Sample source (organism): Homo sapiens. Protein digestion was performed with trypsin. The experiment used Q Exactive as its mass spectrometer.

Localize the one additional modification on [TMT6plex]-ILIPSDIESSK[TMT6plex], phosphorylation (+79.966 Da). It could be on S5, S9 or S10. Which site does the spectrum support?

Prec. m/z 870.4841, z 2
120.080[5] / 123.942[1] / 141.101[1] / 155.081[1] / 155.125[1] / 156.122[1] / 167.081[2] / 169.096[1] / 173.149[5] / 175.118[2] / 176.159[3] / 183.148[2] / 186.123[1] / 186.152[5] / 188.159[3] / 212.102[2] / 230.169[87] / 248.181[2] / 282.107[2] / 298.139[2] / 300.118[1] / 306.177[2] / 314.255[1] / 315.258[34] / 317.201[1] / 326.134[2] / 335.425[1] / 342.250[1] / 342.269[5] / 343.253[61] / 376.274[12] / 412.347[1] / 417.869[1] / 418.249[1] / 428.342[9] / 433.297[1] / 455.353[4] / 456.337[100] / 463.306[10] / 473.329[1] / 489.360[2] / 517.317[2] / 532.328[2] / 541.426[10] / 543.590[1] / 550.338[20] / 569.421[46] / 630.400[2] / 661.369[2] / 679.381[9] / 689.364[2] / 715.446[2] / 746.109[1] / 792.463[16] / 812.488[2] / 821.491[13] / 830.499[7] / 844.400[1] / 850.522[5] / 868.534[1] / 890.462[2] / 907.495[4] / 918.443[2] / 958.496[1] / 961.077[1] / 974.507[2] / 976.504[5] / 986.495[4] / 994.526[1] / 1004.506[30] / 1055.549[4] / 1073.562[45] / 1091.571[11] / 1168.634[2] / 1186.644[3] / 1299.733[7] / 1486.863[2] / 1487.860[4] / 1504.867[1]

Judged by y3 at 550.338, y4 at 679.381 and y5 at 792.463, the fit is to S5 and not to S9. For y2 at 463.306, y3 at 550.338 and y5 at 792.463, S5 gives a match and placement on S10 gives none. S5 is the modified position, so the peptide reads [TMT6plex]-ILIPS[Phospho]DIESSK[TMT6plex].

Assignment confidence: 99%
Fragment assignments:
230.169,cleaved tag
315.258,a1
343.253,b1
376.274,y1
428.342,a2
456.337,b2
463.306,y2
532.328,y3-H2O
541.426,a3
550.338,y3
569.421,b3
661.369,y4-H2O
679.381,y4
792.463,y5
821.491,p-H3PO4(2+)
850.522,b6-H3PO4
890.462,y6-NH3
907.495,y6
976.504,y7-H3PO4
1073.562,y8-H3PO4
1186.644,y9-H3PO4
1299.733,y10-H3PO4